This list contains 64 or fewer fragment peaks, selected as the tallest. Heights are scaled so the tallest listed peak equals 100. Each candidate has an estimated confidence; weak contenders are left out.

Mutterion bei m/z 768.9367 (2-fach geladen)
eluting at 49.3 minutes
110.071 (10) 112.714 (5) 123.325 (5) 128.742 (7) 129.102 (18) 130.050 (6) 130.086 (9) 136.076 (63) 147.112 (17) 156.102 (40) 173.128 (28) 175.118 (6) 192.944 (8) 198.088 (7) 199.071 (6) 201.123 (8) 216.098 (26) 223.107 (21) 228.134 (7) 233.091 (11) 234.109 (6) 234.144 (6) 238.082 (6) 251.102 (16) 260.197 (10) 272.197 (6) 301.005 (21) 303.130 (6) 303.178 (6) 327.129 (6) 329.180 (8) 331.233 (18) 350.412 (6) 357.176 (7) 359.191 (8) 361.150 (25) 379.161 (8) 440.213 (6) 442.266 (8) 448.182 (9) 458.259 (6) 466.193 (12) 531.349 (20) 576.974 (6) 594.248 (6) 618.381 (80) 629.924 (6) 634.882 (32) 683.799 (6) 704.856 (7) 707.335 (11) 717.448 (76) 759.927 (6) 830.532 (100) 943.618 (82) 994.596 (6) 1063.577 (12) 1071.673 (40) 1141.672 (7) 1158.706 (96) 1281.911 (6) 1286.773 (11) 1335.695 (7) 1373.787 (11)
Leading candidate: YSQSQLLVSK[Lactyl]ALK [highly likely, 90%]
Formula: C69H117N17O22
Calculated mass: 1535.8559 Da
Precursor mass error: +1.9 ppm
Backbone bonds with an ion: 12 of 12
Peptide ends: one end was not made by the enzyme
Order not fixed by the main ion series: none
Peak annotations: 129.102 -> y1-H2O; 130.086 -> y1-NH3; 136.076 -> Imm-Y; 147.112 -> y1; 198.088 -> int. SQ-H2O; 216.098 -> int. SQ; 223.107 -> a2; 233.091 -> b2-H2O; 251.102 -> b2; 260.197 -> y2; 303.130 -> int. SQS; 329.180 -> int. SQL; 331.233 -> y3; 359.191 -> int. SK[Lactyl]A; 361.150 -> b3-H2O; 379.161 -> b3; 442.266 -> int. SQLL; 448.182 -> b4-H2O; 458.259 -> int. VSK[Lactyl]A; 466.193 -> b4; 531.349 -> y4; 594.248 -> b5; 618.381 -> y5; 634.882 -> y11-H2O++; 707.335 -> b6; 717.448 -> y6; 759.927 -> parent-H2O++; 830.532 -> y7; 943.618 -> y8; 1071.673 -> y9; 1141.672 -> y10-NH3; 1158.706 -> y10; 1286.773 -> y11; 1373.787 -> y12

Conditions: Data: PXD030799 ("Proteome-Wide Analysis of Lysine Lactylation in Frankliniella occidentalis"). The sample was obtained from Frankliniella sp. BIOUG14947-G11. The sample: material: whole insect; extract: anti-lactyllysine immunoaffinity enrichment. Cleaved with trypsin. The peptide ions were fragmented by HCD; the mass spectrometer was Q Exactive HF.